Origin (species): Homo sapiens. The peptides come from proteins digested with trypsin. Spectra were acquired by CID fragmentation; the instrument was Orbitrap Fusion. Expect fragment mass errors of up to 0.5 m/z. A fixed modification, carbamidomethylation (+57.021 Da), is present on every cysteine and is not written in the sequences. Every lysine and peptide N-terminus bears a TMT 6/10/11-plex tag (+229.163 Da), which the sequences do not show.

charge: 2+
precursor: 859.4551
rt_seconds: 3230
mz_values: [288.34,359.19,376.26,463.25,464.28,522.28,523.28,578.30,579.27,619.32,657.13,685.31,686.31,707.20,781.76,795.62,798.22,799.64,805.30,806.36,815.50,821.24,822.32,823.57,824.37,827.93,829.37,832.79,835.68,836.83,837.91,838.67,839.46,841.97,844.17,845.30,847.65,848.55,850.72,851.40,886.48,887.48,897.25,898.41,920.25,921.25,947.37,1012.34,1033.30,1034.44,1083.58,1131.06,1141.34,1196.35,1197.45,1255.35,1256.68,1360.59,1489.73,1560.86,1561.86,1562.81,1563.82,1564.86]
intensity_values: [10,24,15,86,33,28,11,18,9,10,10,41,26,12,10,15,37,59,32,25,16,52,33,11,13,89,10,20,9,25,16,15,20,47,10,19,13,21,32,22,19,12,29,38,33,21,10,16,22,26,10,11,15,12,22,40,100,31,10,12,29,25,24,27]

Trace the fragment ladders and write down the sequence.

For precursor m/z 859.4551 and charge 2+: neutral mass 1716.896 Da.

Reading from the C-terminal end, the y series starts at water plus a proton (19.018):
y1 376.26: +357.24 = K(+229.16)
y2 463.25: +86.99 = S
y3 578.30: +115.05 = D
y4 707.20: +128.90 = E
y5 821.24: +114.04 = N
y6 920.25: +99.01 = V
y7 1033.30: +113.05 = L/I
y8 1196.35: +163.05 = Y
Whole peptide (MH+) minus the last y ion: 521.55 = a gap that fits E + Y, after taking off the terminal +229.16 (order open)

b-ion ladder, read starting at the N-terminus, from a single proton (1.007):
b1 359.19: +358.18 = E with the terminal +229.16
b2 522.28: +163.09 = Y
b3 685.31: +163.03 = Y
b4 798.22: +112.91 = L/I
b5 897.25: +99.03 = V
b ion 1255.35: +358.10 = a gap of unknown composition
Delta (MH+ - H2O - last b): 444.54 = a gap that fits K(+229.16) + S (order open)

Calculated mass 1716.898 Da; matched peptide EYYLVNEDSK. The ladders do not distinguish L from I.

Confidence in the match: confident, 99%
Interpreted peaks:
- y(1), 376.26
- y(2), 463.25
- y(3), 578.30
- y(4), 707.20
- y(5), 821.24
- y(6), 920.25
- y(7), 1033.30
- y(8), 1196.35
- b(1), 359.19
- b(2), 522.28
- b(3), 685.31
- b(4), 798.22
- b(5), 897.25
- b(8), 1255.35
- a(3), 657.13
- p-18(2+), 850.72
- y(2)+i, 464.28
- b(2)+i, 523.28
- y(5)+i, 822.32
- y(6)+i, 921.25